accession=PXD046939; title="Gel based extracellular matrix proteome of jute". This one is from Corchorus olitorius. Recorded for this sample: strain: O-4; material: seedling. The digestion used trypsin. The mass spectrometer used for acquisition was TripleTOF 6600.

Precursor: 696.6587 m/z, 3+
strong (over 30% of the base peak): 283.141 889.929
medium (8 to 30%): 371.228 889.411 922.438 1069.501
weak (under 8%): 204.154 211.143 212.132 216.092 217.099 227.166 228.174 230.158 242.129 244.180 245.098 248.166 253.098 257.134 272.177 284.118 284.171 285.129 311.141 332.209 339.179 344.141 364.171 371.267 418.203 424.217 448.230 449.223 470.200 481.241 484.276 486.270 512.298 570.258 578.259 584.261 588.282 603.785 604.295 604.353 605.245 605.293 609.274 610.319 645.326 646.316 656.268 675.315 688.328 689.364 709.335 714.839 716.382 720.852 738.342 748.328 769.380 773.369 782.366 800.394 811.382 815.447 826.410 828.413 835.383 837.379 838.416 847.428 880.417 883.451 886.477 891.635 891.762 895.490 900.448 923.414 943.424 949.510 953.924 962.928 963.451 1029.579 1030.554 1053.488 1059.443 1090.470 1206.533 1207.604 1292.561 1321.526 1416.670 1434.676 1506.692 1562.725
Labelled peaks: 272.177 -> y2, 486.270 -> y4, 688.328 -> y6, 835.383 -> y7, 418.203 -> y7 2+, 922.438 -> y8, 1069.501 -> y9, 1206.533 -> y10, 603.785 -> y10 2+, 1434.676 -> y12, 1562.725 -> y13, 889.411 -> y15 2+, 962.928 -> y16 2+, 311.141 -> b2, 584.261 -> y5-NH3, 1416.670 -> y12-H2O, 709.335 -> y12-NH3 2+, 773.369 -> y13-NH3 2+, 837.379 -> y14-NH3 2+, 880.417 -> y15-H2O 2+, 953.924 -> y16-H2O 2+, 283.141 -> a2, 253.098 -> DH internal, 604.295 -> y10 2+ isotope
First choice: YFSQQLDHFSFSDDVPR (confidence 99%)
Theoretical neutral mass: 2086.9385 Da | Explained intensity: 51% | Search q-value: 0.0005 | Protein: Peptidase S28 (COLO4_11634, A0A1R3K3R4) | Observed mass: 2086.954 Da